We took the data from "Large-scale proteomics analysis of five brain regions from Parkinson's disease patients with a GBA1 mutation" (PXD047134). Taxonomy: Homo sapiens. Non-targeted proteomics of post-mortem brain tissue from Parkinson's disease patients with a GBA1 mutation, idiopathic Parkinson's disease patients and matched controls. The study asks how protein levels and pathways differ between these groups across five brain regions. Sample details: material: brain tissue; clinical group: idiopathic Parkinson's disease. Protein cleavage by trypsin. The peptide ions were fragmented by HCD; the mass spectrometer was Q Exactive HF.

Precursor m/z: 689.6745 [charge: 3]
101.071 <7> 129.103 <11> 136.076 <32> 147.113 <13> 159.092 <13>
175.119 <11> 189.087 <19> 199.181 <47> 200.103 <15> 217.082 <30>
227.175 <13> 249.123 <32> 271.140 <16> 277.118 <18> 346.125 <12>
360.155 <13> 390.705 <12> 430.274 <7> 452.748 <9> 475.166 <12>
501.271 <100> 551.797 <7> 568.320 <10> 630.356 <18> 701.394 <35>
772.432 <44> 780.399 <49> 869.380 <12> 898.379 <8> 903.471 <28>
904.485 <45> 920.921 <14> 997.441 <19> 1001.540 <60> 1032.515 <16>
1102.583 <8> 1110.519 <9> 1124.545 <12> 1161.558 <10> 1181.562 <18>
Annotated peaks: y1 147.113, y5 568.320, y7 780.399, y7(2+) 390.705, y16(2+) 920.921, b2 227.175, b10 1124.545, y1-H2O 129.103, a2 199.181, imm Q 101.071, imm Y 136.076, imm W 159.092
Candidates, best first:
- IIWGNHSSTQYPDVNHAK, probable
Molecular formula: C92H135N27O28 | Precursor error: +2.3 ppm | Share of listed intensity explained: 27% | Backbone bonds with an ion: 5 of 17 | Source protein: Malate dehydrogenase, cytoplasmic (MDH1, P40925) | Residues: 182-199 | Observed mass: 2066.002 Da | Order not fixed by the main ion series: W3-Q10, P12-D13, V14-A17